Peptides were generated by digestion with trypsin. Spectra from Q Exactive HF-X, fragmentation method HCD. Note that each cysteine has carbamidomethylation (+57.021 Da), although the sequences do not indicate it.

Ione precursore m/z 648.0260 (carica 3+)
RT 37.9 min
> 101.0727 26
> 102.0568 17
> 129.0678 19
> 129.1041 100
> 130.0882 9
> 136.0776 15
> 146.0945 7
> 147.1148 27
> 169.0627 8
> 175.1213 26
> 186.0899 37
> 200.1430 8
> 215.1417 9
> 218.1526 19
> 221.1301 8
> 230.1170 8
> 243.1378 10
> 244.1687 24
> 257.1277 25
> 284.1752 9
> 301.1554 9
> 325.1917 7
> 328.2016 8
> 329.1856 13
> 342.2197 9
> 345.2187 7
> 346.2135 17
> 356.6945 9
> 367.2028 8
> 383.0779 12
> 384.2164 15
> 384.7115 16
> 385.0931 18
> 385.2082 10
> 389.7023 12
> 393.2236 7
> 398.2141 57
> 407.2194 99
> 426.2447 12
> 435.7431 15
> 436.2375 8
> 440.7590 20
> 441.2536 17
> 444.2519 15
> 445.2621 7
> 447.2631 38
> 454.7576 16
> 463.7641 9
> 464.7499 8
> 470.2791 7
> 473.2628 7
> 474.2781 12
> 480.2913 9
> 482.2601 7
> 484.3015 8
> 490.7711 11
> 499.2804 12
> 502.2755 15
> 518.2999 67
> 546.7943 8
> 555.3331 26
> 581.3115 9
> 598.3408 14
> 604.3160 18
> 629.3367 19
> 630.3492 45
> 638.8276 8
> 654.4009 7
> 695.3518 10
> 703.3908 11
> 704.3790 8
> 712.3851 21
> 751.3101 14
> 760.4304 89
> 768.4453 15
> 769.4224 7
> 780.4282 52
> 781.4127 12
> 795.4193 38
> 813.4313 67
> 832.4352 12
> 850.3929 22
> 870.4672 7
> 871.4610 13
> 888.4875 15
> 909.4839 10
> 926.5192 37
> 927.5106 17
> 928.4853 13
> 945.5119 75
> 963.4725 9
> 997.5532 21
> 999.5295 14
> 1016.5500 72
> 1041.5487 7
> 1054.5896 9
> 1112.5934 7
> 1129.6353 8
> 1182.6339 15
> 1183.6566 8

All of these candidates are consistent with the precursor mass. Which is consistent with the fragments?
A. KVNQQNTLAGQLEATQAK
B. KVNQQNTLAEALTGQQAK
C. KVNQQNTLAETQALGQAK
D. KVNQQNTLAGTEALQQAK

Option A, KVNQQNTLAGQLEATQAK.

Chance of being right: 99%
Labelled peaks: 147.11 y_1+, 218.15 y_2+, 346.21 y_3+, 447.26 y_4+, 518.30 y_5+, 760.43 y_7+, 888.49 y_8+, 945.51 y_9+, 473.26 y_9++, 1016.55 y_10+, 1129.64 y_11+, 342.22 b_3+, 470.28 b_4+, 598.34 b_5+, 712.39 b_6+, 356.69 b_6++, 813.43 b_7+, 407.22 b_7++, 926.52 b_8+, 463.76 b_8++, 997.55 b_9+, 499.28 b_9++, 1054.59 b_10+, 1182.63 b_11+, 129.10 y_1-H2O+, 130.09 y_1-NH3+, 200.14 y_2-H2O+, 328.20 y_3-H2O+, 329.19 y_3-NH3+, 629.34 y_6-H2O+, 871.46 y_8-NH3+, 435.74 y_8-H2O++, 436.24 y_8-NH3++, 927.51 y_9-H2O+, 928.49 y_9-NH3+, 464.75 y_9-NH3++, 999.53 y_10-NH3+, 325.19 b_3-NH3+, 581.31 b_5-NH3+, 695.35 b_6-NH3+, 795.42 b_7-H2O+, 398.21 b_7-H2O++, 909.48 b_8-NH3+, 454.76 b_8-H2O++, 490.77 b_9-NH3++, 704.38 b_13-NH3++, 129.07 int(AG), 186.09 int(GQ), 215.14 int(TL), 230.12 int(TQ), 243.14 int(LE), 257.13 int(QQ), 301.16 int(ATQ), 101.07 imm(Q), 102.06 imm(E)
Looks chimeric with: KFEQAVEAGSENVASLHK (3+, m/z 648.67): 284.18 y_2+, 555.33 y_5+, 604.32 b_5+, 654.40 y_6+, 703.39 b_6+, 768.45 y_7+, 832.44 b_7+, 1041.55 y_10+